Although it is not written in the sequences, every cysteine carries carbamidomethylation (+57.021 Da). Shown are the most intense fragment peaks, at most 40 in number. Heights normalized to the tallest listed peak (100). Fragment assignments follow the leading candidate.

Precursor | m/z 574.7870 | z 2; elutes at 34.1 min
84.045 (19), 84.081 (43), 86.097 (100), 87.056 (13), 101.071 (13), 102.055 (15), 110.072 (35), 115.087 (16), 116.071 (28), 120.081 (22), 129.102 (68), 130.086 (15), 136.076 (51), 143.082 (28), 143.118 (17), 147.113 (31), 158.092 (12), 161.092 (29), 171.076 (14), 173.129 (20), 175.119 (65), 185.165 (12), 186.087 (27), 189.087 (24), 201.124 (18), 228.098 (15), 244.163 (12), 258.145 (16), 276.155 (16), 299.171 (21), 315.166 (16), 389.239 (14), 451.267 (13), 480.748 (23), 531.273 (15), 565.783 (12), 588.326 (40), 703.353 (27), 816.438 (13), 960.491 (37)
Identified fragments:
m/z 175.119: y1
m/z 451.267: y3
m/z 588.326: y4
m/z 703.353: y5
m/z 816.438: y6
m/z 960.491: y8
m/z 480.748: y8++
m/z 531.273: y9++
m/z 189.087: b2
m/z 158.092: y1-NH3
m/z 171.076: b2-H2O
m/z 228.098: b3-H2O
m/z 161.092: a2
m/z 565.783: p-H2O++
m/z 173.129: int(SL-CO)
m/z 201.124: int(SL)
m/z 258.145: int(GSL)
m/z 86.097: imm. L/I
m/z 110.072: imm. H
m/z 136.076: imm. Y
Peptide call: STGSLDHYLR
Estimated confidence: 99%
Molecular formula: C49H77N15O17 | Intensity explained: 56% | Residues the ladder does not order: G3-S4, Y8-L9

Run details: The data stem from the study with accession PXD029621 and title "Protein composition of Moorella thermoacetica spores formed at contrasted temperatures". Sample from Moorella thermoacetica ATCC 39073. Proteolysis: trypsin. Which instrument and fragmentation? Exactive Plus and HCD.